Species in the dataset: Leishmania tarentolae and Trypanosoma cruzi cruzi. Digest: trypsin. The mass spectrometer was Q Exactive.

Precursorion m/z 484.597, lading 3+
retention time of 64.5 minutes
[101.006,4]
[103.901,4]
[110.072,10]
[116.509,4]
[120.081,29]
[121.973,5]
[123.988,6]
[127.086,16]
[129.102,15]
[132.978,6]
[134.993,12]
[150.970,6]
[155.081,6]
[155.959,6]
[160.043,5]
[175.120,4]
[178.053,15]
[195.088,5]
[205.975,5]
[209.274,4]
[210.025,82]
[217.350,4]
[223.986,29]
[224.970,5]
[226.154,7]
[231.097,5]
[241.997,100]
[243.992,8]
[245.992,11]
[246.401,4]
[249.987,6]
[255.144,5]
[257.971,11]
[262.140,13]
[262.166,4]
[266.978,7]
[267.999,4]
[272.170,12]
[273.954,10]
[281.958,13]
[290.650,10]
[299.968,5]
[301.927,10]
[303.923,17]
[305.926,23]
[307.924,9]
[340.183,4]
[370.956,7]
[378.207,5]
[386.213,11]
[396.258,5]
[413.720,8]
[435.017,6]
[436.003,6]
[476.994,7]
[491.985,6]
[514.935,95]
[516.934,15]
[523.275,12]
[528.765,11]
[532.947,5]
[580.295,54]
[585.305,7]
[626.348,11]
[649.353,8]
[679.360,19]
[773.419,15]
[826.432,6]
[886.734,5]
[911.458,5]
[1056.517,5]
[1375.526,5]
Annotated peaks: 175.120 y1 +R, 272.170 y2 +P, 386.213 y3 +N, 523.275 y4 +H, 262.140 y4^2, 580.295 y5 +G, 290.650 y5^2, 679.360 y6 +V, 340.183 y6^2, 826.432 y7 +F, 413.720 y7^2, 1056.517 y9 +TE, 528.765 y9^2, 585.305 y10^2 +L, 649.353 y11^2 +K, 155.081 b2 +GP, 396.258 b4 +KL, 626.348 b6 +TE, 773.419 b7 +F, 255.144 y2-17, 378.207 b7-18^2, 127.086 a2, 110.072 Imm-H, 120.081 Imm-F
First choice: GPKLTEFVGHNPR (99%)
Theoretical neutral mass: 1450.7681 Da
Intensity explained: 31%
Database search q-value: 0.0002
Observed mass: 1450.769 Da
Residues the ladder does not order: G1-P2, T5-E6